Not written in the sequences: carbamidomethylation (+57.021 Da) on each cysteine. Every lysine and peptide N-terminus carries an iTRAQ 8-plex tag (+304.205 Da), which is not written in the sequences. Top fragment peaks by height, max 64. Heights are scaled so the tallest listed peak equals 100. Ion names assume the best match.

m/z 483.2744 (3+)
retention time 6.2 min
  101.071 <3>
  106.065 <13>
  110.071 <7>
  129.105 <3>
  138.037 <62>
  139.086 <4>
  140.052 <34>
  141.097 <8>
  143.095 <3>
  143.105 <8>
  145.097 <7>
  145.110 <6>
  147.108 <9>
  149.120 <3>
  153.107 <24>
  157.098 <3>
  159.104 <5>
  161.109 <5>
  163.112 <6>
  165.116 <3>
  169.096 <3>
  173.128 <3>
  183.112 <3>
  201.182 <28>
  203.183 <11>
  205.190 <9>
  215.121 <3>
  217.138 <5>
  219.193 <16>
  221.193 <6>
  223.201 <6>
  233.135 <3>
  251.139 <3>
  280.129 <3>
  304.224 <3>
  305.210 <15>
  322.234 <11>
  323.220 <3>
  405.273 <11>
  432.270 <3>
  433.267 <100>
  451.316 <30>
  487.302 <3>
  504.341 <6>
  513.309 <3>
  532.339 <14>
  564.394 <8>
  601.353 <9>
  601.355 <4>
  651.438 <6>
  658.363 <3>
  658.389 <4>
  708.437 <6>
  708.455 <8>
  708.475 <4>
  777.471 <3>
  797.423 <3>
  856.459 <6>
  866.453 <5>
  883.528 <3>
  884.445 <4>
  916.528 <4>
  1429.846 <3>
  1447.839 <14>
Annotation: 451.32 y1 +K, 564.39 y2 +L, 651.44 y3 +S, 433.27 b2 +GA, 797.42 b5 +YSN, 884.45 b6 +S, 405.27 a2, 1447.84 precursor, 305.21 cleaved tag
ID: GAYSNSLK
Estimated probability: 95%
Could also be: n/a
Elemental formula: C50[13C]14H106N16[15N]2O19
Explained intensity: 31%
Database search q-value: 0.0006
Residues the ladder does not order: G1-A2, Y3-N5

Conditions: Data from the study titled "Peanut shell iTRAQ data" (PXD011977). Sampled organism(s): Arachis hypogaea. The sample: run type: fraction series; material: shell; extract: high-pH reversed-phase peptide fraction; itraq channels: mixed treatment conditions. Protein digestion was performed with trypsin. The instrument in this experiment was TripleTOF 5600.